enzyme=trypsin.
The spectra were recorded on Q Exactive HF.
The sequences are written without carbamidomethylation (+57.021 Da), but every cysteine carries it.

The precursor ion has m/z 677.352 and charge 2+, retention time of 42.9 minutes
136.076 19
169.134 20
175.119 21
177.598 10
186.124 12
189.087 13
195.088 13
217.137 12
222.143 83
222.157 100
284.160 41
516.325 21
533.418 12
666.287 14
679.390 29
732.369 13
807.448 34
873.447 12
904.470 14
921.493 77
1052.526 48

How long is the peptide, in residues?
Peptide length = 11 residues.

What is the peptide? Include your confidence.
TSLMNQYVNRK - very strong

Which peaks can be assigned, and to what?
{"y7+": 921.493, "y8+": 1052.526, "b3-H2O+": 284.160, "y6+": 807.448, "y5+": 679.390, "y4+": 516.325, "Imm-Y": 136.076, "y7-NH3+": 904.470, "b2+": 189.087}